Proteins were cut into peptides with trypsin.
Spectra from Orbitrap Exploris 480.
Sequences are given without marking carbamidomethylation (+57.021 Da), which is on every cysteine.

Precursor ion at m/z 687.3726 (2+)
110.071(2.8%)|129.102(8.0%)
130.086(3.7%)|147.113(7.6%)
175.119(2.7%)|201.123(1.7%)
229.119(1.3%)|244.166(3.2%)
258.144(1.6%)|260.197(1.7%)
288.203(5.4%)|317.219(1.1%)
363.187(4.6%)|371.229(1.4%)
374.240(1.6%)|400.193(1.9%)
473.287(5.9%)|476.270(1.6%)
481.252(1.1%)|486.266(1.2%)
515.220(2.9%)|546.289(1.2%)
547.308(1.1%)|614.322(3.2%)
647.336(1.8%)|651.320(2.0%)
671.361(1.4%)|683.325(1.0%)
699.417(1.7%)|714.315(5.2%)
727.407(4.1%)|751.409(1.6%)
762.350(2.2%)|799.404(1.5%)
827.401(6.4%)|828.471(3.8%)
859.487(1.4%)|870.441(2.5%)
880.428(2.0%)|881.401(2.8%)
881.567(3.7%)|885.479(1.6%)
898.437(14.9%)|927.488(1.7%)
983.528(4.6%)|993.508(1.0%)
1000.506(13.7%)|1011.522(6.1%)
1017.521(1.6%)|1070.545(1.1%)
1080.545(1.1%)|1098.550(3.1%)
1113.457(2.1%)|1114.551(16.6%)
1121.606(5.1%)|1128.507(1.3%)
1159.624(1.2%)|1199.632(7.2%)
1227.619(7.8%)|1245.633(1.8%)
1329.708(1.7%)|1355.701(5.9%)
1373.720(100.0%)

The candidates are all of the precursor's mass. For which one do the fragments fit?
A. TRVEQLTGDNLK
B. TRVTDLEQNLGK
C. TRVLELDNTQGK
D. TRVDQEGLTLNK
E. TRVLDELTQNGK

The answer is A, TRVEQLTGDNLK. Looking at matched b and y ions, we get 12 for A, 5 for B, 4 for C, 6 for D and 4 for E.

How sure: firm, 98%
Marked peaks:
147.113: y1 +K
260.197: y2 +L
374.240: y3 +N
546.289: y5 +GD
647.336: y6 +T
1017.521: y9 +EQL
486.266: b4
614.322: b5 +Q
727.407: b6 +L
885.479: b8 +TG
1000.506: b9 +D
1114.551: b10 +N
129.102: y1-H2O
130.086: y1-NH3
699.417: a6